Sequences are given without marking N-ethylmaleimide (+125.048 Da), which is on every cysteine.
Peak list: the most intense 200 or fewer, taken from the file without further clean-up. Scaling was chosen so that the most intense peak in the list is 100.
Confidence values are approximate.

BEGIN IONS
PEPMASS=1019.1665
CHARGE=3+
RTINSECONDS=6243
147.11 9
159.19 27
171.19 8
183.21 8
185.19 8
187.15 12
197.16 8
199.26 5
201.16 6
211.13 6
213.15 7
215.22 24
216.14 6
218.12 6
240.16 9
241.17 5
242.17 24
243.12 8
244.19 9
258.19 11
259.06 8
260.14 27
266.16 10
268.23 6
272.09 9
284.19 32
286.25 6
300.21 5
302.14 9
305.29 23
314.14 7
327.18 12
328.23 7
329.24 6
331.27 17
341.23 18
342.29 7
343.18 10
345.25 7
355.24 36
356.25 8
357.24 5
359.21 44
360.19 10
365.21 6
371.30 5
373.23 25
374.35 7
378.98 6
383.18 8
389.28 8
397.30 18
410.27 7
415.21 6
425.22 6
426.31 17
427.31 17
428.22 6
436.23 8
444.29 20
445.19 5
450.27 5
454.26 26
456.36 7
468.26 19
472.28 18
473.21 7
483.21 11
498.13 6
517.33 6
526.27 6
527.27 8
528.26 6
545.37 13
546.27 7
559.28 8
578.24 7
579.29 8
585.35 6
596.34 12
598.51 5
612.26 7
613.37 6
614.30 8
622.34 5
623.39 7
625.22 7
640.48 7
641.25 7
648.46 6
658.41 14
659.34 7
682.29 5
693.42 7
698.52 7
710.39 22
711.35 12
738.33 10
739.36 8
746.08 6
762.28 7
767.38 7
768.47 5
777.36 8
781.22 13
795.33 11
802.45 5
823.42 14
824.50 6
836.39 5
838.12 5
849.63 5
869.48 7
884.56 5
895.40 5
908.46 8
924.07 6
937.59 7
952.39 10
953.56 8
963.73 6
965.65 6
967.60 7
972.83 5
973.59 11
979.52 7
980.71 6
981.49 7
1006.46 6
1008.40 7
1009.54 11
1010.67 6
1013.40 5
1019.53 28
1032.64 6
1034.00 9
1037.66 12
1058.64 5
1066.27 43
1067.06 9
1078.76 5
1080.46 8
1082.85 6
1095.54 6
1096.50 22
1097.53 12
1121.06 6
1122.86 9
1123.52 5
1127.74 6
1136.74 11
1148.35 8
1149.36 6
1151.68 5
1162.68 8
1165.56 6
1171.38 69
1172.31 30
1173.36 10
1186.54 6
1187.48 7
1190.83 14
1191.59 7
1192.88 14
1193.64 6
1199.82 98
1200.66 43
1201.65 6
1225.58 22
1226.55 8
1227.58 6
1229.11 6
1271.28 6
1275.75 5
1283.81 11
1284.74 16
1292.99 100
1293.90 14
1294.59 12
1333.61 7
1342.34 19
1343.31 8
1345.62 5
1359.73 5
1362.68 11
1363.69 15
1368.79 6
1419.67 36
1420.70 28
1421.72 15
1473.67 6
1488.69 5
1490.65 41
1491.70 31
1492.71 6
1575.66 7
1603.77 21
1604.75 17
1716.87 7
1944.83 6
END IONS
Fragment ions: y1 +K = 147.11; y2 +A = 218.12; y3 +S = 305.29; y4 +Y = 468.26; y5 +Q = 596.34; y6 +N = 710.39; y7 +L = 823.42; y8 +E = 952.39; y9 +G = 1009.54; y10 +S = 1096.50; y11 +E = 1225.58; y12 +H = 1362.68; y13 +G = 1419.67; y14 +A = 1490.65; y15 +I = 1603.77; y15++ = 802.45; y16 +I = 1716.87; y17 +C = 1944.83; y18++ +E = 1037.66; y19++ +G = 1066.27; y20++ +L = 1122.86; y21++ +P = 1171.38; y21+++ = 781.22; y22++ +G = 1199.82; y23++ +W = 1292.99; y24++ +V = 1342.34; b2 +IT = 215.22; b3 +S = 302.14; b4 +A = 373.23; b5 +V = 472.28; b6 +W = 658.41; b24++ = 1294.59; y2-NH3 = 201.16; y4-H2O = 450.27; y5-NH3 = 579.29; y12-NH3 = 1345.62; y23-H2O++ = 1283.81; b2-H2O = 197.16; b3-H2O = 284.19; b4-H2O = 355.24; b5-H2O = 454.26; a2 = 187.15; a5 = 444.29; immonium W = 159.19; b4-H2O M+1 = 356.25; b4 M+1 = 374.35; b5 M+1 = 473.21; b6 M+1 = 659.34; y6 M+1 = 711.35; y7 M+1 = 824.50; y9 M+1 = 1010.67; y10 M+1 = 1097.53; y11 M+1 = 1226.55; y13 M+1 = 1420.70; y14 M+1 = 1491.70; y15 M+1 = 1604.75
Candidate sequences:
1. ITSAVWGPLGECIIAGHESGELNQYSAK (prob. 99%)
Modified residues: only the fixed ones
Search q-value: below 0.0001
From protein: Eukaryotic translation initiation factor 3 subunit I (EIF3I, Q13347)
Taxon: Homo sapiens
Order not shown by the fragments: I1-T2

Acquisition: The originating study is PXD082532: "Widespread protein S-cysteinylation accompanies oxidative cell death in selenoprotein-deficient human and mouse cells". Species in the dataset: Homo sapiens and Mus musculus. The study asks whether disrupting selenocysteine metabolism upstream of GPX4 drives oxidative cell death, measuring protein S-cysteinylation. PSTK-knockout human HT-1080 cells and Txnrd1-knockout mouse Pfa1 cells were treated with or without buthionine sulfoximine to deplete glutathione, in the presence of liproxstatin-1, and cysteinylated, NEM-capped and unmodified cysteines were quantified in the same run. Digestion enzyme: trypsin. Precursors were fragmented using HCD; instrument: Orbitrap Fusion Lumos. Fragment masses are of low resolution, good to about 0.5 m/z.